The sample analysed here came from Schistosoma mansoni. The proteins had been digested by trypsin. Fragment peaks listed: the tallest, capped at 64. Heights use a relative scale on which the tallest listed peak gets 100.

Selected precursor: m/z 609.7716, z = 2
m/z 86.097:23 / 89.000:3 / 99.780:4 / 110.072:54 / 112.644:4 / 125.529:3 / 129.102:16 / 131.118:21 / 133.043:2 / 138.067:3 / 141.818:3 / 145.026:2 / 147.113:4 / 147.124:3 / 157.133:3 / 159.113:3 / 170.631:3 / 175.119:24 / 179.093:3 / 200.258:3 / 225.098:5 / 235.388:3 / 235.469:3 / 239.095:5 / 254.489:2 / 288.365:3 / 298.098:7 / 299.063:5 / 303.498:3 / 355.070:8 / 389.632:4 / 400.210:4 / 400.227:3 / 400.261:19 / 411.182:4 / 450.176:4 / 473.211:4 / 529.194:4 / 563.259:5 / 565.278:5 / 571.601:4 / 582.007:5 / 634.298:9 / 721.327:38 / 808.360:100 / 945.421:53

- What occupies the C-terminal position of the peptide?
  R, that is, arginine.

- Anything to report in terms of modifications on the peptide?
  Yes; carbamidomethylation on C2 and carbamidomethylation on C8.

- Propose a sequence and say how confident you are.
  LC[Carbamidomethyl]HSSAIC[Carbamidomethyl]DR, probability 99%

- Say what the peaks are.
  {"175.119": "y1 +R", "450.176": "y3 +C[Carbamidomethyl]D", "563.259": "y4 +I", "634.298": "y5 +A", "721.327": "y6 +S", "808.360": "y7 +S", "945.421": "y8 +H", "473.211": "y8²⁺", "411.182": "b3 +LC[Carbamidomethyl]H", "225.098": "int HS", "298.098": "int C[Carbamidomethyl]H", "86.097": "immonium L/I", "110.072": "immonium H", "133.043": "immonium C(cam)"}

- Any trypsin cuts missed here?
  Count: 0.

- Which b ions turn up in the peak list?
  b3.

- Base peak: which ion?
  The peak at m/z 808.360 is y7: the last 7 residues (SSAICDR), charge 1+.